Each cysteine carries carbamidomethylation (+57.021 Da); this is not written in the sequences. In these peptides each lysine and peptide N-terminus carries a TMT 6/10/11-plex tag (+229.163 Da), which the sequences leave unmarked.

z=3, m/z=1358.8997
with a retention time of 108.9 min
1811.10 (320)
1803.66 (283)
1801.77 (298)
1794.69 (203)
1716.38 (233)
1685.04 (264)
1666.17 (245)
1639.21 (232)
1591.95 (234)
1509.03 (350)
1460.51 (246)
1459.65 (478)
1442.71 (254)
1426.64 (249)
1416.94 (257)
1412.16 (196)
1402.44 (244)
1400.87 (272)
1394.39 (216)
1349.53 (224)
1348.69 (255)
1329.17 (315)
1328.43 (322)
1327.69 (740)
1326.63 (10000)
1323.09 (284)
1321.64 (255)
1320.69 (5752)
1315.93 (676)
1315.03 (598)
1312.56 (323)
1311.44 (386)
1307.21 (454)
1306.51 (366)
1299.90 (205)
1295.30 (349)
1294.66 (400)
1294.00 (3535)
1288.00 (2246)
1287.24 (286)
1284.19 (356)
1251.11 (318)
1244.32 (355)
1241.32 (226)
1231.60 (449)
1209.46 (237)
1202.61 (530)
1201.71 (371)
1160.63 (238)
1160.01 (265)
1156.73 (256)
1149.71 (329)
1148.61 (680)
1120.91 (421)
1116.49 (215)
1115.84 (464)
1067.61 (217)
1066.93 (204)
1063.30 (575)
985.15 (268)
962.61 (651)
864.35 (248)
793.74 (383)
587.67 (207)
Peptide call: EGSS(ph)EKDEGEQEEEEGET(ph)EAEGEGEEAEAK, probability 0.45; or EGS(ph)SEKDEGEQEEEEGET(ph)EAEGEGEEAEAK, probability 0.45
Observed mass: 4073.677 Da
Assignments under the best match: 962.61 -> y7 | 1066.93 -> b15-H3PO4²⁺ | 1148.61 -> y9 | 1149.71 -> y9 13C | 1156.73 -> b6 | 1160.01 -> b17-H3PO4²⁺ | 1315.03 -> b19-H3PO4²⁺ | 1326.63 -> p-H3PO4³⁺ | 1348.69 -> y11 | 1349.53 -> y11 13C | 1459.65 -> y12-H2O | 1460.51 -> y12-H2O 13C

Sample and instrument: Origin (species): Mus musculus. The sample: material: striatum; treatment: L-DOPA; extract: phosphopeptide enrichment (Fe-NTA). Proteins were cut into peptides with trypsin. Acquired on Orbitrap Fusion with CID. The fragment scans are low resolution (about ±0.5 m/z).